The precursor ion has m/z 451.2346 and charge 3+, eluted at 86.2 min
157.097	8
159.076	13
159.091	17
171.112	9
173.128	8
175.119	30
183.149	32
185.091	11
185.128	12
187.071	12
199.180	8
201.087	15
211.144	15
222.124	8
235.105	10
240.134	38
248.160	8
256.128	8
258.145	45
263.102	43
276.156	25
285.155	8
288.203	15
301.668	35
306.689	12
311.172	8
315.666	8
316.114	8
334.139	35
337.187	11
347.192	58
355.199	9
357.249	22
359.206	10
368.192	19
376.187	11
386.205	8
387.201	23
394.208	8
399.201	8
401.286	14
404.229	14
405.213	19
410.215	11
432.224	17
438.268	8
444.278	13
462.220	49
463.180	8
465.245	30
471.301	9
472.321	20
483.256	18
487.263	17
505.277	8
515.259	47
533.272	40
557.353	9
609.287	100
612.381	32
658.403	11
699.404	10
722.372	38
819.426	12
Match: EKGAFPLFDAEK
Conf.: 99%
Chemical formula: C63H94N14O19
Theoretical neutral mass: 1350.6820 Da
Intensity explained: 59%
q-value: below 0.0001
Neutral mass: 1350.682 Da
Residues whose order the peaks leave open: E1-K2, G3-A4, E11-K12
Interpreted peaks: 276.156 is y2+ +EK; 347.192 is y3+ +A; 462.220 is y4+ +D; 609.287 is y5+ +F; 722.372 is y6+ +L; 819.426 is y7+ +P; 410.215 is y7++; 258.145 is b2+ +EK; 386.205 is b4+ +GA; 533.272 is b5+ +F; 315.666 is b6++ +P; 240.134 is b2-H2O+; 368.192 is b4-H2O+; 185.091 is b4-NH3++; 515.259 is b5-H2O+; 505.277 is a5+; 159.076 is int(DA-CO); 183.149 is int(PL-CO); 187.071 is int(DA); 201.087 is int(AE); 211.144 is int(PL); 235.105 is int(FD-CO); 263.102 is int(FD); 316.114 is int(DAE); 334.139 is int(FDA); 376.187 is int(LFD); 404.229 is int(KGAF); 463.180 is int(FDAE)

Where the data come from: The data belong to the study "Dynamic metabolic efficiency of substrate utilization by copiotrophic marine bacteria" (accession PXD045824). The study covers Alteromonas macleodii and Ruegeria pomeroyi DSS-3. Recorded for this sample: strain: DSS-3; material: cells; medium: acetate. The digesting enzyme was trypsin. Mass spectrometer: Orbitrap Fusion.